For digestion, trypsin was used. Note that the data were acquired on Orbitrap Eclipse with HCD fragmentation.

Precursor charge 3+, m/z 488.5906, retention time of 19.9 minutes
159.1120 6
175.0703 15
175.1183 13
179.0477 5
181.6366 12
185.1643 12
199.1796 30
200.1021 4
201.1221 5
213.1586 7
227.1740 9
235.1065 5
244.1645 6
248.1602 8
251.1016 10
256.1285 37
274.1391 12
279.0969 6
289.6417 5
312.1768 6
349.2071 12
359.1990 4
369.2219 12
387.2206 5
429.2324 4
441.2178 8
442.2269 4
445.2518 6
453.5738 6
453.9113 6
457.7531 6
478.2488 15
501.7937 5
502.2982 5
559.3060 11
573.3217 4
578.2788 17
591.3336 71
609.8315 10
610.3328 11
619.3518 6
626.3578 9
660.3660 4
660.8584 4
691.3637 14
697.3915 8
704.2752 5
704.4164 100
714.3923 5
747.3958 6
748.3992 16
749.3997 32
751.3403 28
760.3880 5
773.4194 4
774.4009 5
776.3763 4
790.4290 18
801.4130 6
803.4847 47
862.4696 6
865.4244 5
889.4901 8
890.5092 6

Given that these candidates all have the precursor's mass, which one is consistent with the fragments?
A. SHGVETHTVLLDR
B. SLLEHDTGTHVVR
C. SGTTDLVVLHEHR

C, which is SGTTDLVVLHEHR. The b and y ions that match come to 1 for A, 2 for B and 12 for C.

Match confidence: secure
Fragment matches:
175.1183 → y1
312.1768 → y2
441.2178 → y3
578.2788 → y4
289.6417 → y4++
691.3637 → y5
790.4290 → y6
889.4901 → y7
445.2518 → y7++
501.7937 → y8++
559.3060 → y9++
609.8315 → y10++
502.2982 → y8++ iso1
610.3328 → y10++ iso1
Probable co-eluting peptide: SSVLLETTK/2 at m/z 489.28, with b2 175.0703, y2 248.1602, b3 274.1391, y3 349.2071, b4 387.2206, y4 478.2488, y5 591.3336, y6 704.4164, y7 803.4847